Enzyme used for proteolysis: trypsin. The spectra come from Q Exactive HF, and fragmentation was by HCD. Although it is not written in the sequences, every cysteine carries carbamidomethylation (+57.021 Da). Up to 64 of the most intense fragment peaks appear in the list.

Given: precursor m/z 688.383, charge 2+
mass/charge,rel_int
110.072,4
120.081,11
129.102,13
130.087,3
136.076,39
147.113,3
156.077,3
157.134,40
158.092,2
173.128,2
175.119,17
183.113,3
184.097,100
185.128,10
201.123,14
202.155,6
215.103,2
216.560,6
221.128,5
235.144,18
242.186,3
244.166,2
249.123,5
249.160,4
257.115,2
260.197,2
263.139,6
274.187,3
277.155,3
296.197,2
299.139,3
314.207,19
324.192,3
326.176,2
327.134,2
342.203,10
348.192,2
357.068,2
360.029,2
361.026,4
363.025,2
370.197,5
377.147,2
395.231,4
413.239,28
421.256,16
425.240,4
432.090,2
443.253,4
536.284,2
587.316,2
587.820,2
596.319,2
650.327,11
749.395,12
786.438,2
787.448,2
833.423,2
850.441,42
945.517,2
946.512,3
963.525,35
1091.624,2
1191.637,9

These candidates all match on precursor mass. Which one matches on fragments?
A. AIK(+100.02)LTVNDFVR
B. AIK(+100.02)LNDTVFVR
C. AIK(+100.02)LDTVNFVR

The answer is A, AIK(+100.02)LTVNDFVR.

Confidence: 99%
Fragment assignments: y7+ 850.441; a2+ 157.134; y8+ 963.525; b3+ 413.239; internal LTV 314.207; y1+ 175.119; y3+ 421.256; internal TV 201.123; y6+ 749.395; y5+ 650.327; imm F 120.081; b2+ 185.128; internal IK(+100.02) 342.203; y9+ 1191.637; internal K(+100.02)LT 443.253; internal K(+100.02)LT-H2O 425.240; b3-H2O+ 395.231; internal TV-H2O 183.113; y2+ 274.187; y8-H2O+ iso1 946.512; y4+ 536.284; y8-H2O+ 945.517; internal LTV-H2O 296.197; y9++ 596.319; y9-H2O++ iso1 587.820; y9-H2O++ 587.316; internal NDF 377.147; y1-NH3+ 158.092; internal TV-CO 173.128